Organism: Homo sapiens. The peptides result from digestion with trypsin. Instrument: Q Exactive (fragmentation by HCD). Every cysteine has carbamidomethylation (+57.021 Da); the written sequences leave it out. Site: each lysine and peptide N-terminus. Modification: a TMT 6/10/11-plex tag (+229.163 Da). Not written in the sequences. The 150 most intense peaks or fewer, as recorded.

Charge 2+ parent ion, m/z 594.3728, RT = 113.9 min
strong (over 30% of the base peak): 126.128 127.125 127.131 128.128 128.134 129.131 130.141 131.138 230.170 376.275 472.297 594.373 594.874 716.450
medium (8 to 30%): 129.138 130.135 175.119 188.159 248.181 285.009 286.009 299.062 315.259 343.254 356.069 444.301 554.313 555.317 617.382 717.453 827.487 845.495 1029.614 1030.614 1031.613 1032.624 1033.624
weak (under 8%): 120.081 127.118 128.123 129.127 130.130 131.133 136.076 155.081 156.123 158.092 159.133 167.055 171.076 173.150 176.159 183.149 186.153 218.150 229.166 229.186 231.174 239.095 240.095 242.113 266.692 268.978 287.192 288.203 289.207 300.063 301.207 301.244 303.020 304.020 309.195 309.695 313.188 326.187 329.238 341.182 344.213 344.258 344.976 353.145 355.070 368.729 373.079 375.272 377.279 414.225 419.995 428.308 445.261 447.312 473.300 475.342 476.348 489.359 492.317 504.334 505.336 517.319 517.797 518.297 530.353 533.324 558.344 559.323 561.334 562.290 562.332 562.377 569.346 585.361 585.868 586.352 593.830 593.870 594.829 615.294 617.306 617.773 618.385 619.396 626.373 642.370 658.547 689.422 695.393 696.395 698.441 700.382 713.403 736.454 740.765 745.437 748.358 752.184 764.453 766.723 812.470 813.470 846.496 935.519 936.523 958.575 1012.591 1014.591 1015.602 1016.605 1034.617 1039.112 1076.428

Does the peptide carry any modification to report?
Affirmative: deamidation on Q2.

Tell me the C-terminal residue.
Lysine (K)

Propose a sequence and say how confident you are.
LQ(+0.98)PGSVK
Certainty: near certain, 99%

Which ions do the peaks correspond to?
376.275 → y1
475.342 → y2
562.377 → y3
619.396 → y4
716.450 → y5
845.495 → y6
343.254 → b1
472.297 → b2
569.346 → b3
626.373 → b4
713.403 → b5
812.470 → b6
698.441 → y5-H2O
827.487 → y6-H2O
695.393 → b5-H2O
315.259 → a1
444.301 → a2
594.373 → parent++
242.113 → int. PGS
341.182 → int. PGSV
230.170 → whole tag
126.128 → tag reporter
127.125 → tag reporter
127.131 → tag reporter
128.123 → tag reporter
128.128 → tag reporter
128.134 → tag reporter
129.127 → tag reporter
129.131 → tag reporter
129.138 → tag reporter
130.130 → tag reporter
130.135 → tag reporter
130.141 → tag reporter
131.133 → tag reporter
131.138 → tag reporter
231.174 → whole tag isotope
344.258 → b1 isotope
377.279 → y1 isotope
473.300 → b2 isotope
476.348 → y2 isotope
594.874 → parent++ isotope
696.395 → b5-H2O isotope
717.453 → y5 isotope
813.470 → b6 isotope
846.496 → y6 isotope